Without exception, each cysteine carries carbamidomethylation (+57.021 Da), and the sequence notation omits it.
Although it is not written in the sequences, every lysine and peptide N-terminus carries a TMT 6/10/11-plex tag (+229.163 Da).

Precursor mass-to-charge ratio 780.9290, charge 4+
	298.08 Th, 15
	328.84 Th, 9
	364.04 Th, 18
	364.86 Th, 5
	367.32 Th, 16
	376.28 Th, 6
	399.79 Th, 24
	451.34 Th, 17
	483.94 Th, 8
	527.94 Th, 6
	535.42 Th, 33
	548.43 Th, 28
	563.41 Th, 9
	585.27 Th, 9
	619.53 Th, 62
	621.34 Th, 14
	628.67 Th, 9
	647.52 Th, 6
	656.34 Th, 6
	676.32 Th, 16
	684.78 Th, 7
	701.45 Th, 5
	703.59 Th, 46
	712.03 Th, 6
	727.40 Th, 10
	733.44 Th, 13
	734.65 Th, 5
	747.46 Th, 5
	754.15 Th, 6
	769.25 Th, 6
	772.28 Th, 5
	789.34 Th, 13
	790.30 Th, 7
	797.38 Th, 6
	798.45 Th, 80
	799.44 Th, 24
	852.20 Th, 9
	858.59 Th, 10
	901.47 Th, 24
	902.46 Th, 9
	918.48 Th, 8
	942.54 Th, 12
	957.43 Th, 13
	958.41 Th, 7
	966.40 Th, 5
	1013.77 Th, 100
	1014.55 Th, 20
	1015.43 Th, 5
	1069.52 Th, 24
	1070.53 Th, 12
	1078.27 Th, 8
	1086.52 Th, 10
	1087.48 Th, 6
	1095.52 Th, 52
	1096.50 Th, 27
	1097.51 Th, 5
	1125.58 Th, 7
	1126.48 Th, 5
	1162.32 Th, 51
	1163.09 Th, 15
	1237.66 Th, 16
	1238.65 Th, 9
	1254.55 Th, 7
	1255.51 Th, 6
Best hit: AAAAAAAAPAEPPEPLSPAPAPAPAPPGPLPR
Chance of being right: 90%
Mods: only the fixed ones | Elemental formula: C140[13C]4H227N36[15N]O40 | Calculated monoisotopic mass: 3119.6971 Da | Error: -3.3 ppm | Backbone bonds with an ion: 12 of 31
Peaks accounted for: 1013.77 [y21++], 798.45 [b8], 619.53 [y13++], 1095.52 [b11], 1162.32 [y24++], 703.59 [y15++], 535.42 [y11++], 548.43 [b11++], 1096.50 [b11 isotope], 1069.52 [y11], 799.44 [b8 isotope], 399.79 [b8++], 901.47 [y9], 451.34 [y9++], 1237.66 [y13], 733.44 [y7], 1070.53 [y11 isotope], 942.54 [b19++], 727.40 [b7], 858.59 [b17++], 1238.65 [y13 isotope], 852.20 [y18++], 902.46 [y9 isotope], 585.27 [b5], 328.84 [b6++], 483.94 [b10++], 1078.27 [y22++], 656.34 [b6], 966.40 [b10]

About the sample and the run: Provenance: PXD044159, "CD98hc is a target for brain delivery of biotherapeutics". The sample was obtained from Homo sapiens. Enzyme: trypsin. These are CID spectra acquired on Orbitrap Fusion. Fragment masses are of low resolution, good to about 0.5 m/z.